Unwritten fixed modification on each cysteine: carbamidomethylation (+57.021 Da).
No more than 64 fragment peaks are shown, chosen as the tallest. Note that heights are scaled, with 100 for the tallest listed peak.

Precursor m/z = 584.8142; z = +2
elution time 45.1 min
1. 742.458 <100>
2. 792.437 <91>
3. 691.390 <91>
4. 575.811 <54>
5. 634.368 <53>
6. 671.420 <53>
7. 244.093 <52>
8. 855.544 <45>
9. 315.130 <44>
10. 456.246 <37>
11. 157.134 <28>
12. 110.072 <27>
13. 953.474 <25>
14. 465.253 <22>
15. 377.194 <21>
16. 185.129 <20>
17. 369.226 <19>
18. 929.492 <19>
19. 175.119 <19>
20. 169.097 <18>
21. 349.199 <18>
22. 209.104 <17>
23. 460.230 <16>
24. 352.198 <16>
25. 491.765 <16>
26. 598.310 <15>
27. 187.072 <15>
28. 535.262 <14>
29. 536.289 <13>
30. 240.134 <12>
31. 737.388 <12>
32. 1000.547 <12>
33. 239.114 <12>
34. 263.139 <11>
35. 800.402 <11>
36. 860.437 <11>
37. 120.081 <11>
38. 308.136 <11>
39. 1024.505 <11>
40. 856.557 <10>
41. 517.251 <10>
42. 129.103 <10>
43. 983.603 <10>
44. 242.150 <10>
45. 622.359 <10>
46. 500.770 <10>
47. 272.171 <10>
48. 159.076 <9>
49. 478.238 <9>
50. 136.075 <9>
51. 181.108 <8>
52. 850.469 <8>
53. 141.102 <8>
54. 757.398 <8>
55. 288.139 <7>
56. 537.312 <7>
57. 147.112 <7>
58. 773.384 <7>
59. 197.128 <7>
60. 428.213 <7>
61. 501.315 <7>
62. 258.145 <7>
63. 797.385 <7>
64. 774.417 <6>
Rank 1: PAAHTGPPAPPR
Probability: 0.99
Mods: none
Monoisotopic mass: 1167.6149 Da
Cleavages seen: 10 of 11
Organism: Homo sapiens
Observed mass: 1167.614 Da
Fragment assignments:
immonium H	110.072
a2	141.102
internal-TG	159.076
b2	169.097
y1	175.119
internal-AH-CO	181.108
internal-AH	209.104
internal-HT	239.114
b3	240.134
y2	272.171
a4	349.199
y3-NH3	352.198
y3	369.226
b4	377.194
y9-H2O^2	456.246
b5-H2O	460.230
y9^2	465.253
b5	478.238
y10-H2O^2	491.765
y10^2	500.770
b6-H2O	517.251
b6	535.262
y11^2	536.289
y5	537.312
p-H2O^2	575.811
y6	634.368
y7	691.390
y8	792.437
b9	800.402
y9	929.492

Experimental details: The sample derives from Homo sapiens. The technique used to fragment the peptides was HCD.